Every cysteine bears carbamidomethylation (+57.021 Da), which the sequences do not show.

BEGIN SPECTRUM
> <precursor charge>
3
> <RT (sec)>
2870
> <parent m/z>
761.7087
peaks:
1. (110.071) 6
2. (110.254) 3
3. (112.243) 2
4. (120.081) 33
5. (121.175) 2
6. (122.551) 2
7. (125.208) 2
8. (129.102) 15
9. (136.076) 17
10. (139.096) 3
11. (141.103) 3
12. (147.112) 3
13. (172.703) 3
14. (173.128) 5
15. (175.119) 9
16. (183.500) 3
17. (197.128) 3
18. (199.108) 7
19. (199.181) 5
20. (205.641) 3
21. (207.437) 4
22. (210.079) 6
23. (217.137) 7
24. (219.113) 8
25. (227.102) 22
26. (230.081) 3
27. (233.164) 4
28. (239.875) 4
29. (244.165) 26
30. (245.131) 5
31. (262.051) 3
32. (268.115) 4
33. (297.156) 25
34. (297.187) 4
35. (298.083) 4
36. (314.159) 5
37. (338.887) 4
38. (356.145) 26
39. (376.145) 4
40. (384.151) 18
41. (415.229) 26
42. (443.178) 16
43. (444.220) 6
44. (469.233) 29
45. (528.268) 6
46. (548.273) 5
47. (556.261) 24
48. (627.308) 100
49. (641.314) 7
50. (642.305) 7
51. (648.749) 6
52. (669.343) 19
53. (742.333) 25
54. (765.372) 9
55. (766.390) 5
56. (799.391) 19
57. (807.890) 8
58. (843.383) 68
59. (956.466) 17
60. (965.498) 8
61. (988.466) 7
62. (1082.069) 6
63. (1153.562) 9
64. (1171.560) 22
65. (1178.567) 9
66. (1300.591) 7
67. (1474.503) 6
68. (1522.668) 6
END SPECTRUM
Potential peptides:
#1 ISPEELPAQFGGTLTDPDGNPK, probability 99%
Elemental formula: C100H155N25O36
Monoisotopic mass: 2282.1067 Da
Error: -1.0 ppm
Matched intensity: 67%
Protein's organism: Homo sapiens
Residues the ladder does not order: I1-E5, A8-Q9, G11-T13, P17-D18, G19-N20
Assigned peaks: y6 at 627.308 | y8 at 843.383 | immonium F at 120.081 | PEE internal at 356.145 | y4 at 415.229 | y2 at 244.165 | y7 at 742.333 | PAQ internal at 297.156 | b5 at 556.261 | PE internal at 227.102 | y12 at 1171.560 | b6 at 669.343 | PDGN internal at 384.151 | y9 at 956.466 | SPEE internal at 443.178 | y1-H2O at 129.102 | b9 at 965.498 | y16++ at 807.890 | PE-CO internal at 199.108 | PAQF internal at 444.220 | a5 at 528.268 | y6++ at 314.159 | b7 at 766.390 | a2 at 173.128 | y1 at 147.112

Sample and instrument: The sample derives from Homo sapiens. Fragmentation technique: HCD.